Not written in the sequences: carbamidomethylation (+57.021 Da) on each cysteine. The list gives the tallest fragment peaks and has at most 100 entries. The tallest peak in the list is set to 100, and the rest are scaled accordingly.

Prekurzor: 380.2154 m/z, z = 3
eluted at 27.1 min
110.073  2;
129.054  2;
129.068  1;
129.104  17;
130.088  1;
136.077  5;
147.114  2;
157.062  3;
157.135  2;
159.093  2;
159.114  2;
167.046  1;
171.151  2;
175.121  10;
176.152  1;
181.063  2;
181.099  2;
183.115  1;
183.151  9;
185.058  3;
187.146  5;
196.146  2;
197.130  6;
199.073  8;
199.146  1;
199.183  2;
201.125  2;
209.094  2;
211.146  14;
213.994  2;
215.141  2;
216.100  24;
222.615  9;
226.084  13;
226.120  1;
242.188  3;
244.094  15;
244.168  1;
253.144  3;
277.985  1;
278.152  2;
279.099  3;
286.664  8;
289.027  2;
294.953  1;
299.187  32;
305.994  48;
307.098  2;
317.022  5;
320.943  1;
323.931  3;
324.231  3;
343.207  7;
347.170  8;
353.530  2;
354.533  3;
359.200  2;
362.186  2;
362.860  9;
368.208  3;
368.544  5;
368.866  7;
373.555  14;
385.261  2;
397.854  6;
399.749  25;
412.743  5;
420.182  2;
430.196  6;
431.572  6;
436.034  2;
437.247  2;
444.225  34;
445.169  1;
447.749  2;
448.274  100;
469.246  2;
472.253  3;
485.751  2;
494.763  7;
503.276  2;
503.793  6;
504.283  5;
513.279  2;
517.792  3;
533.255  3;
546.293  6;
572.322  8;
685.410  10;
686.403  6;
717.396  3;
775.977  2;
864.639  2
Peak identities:
175.121	y1
347.170	y3
444.225	y4
222.615	y4^2
572.322	y5
286.664	y5^2
685.410	y6
343.207	y6^2
399.749	y7^2
448.274	y8^2
299.187	y8^3
244.094	b2
278.152	y5-NH3^2
503.793	y9-H2O^2
504.283	y9-NH3^2
226.084	b2-H2O
216.100	a2
183.151	int(PL-CO)
211.146	int(PL)
242.188	int(LK)
324.231	int(PLL)
Possible peptides: {"NEPLLKPGDR": 0.99}
Mods: none | Molecular formula: C49H83N15O16 | Precursor mass error: +8.9 ppm | Source protein: Disco-interacting protein 2 homolog A (DIP2A, Q14689) | Protein positions: 389-398 | Taxon: Homo sapiens

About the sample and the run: Source organism: Homo sapiens. The protease here was trypsin. Peptides were fragmented with HCD.